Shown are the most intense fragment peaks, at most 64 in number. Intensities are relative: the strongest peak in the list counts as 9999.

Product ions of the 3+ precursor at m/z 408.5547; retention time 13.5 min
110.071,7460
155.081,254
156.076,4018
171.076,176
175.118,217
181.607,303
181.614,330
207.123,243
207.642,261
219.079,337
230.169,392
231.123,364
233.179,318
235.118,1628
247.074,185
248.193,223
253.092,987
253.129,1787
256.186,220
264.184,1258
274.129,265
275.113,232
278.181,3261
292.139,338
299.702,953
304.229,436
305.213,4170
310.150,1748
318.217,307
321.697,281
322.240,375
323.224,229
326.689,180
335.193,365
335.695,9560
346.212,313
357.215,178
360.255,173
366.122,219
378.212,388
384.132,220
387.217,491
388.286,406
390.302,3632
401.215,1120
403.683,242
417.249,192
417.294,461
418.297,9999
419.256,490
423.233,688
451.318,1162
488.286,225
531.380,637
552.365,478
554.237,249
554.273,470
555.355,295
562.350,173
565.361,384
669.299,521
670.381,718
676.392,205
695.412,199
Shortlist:
1) (tmtpro)-LHDMLGPH (confident)
Mods: a TMTpro tag on the N-terminus
Chemical formula: C48[13C]7H87N13[15N]2O14S
Calculated monoisotopic mass: 1222.6453 Da
Precursor error: -2.5 ppm
Bond coverage: 7 of 7
Source protein: Chromodomain-helicase-DNA-binding protein 4 (CHD4, Q14839)
Protein's organism: Homo sapiens
Interpreted peaks: 418.30: b1, 335.70: b3²⁺, 110.07: immonium H, 305.21: tag ion, 156.08: y1, 390.30: a1, 278.18: b2²⁺, 253.13: y2, 310.15: y3, 235.12: y2-H2O, 401.22: b4²⁺, 253.09: int(HD), 670.38: b3, 423.23: y4, 669.30: y6, 554.27: y5, 292.14: y3-H2O, 219.08: int(DM-CO), 555.36: b2, 155.08: int(GP), 403.68: y7²⁺, 384.13: int(HDM), 247.07: int(DM), 326.69: b3-H2O²⁺

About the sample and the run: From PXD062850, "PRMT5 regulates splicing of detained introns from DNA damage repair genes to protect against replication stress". Sample source (organism): Homo sapiens. Sample details: material: Merkel cell carcinoma cells. The digestion used trypsin. These are HCD spectra acquired on Orbitrap Eclipse.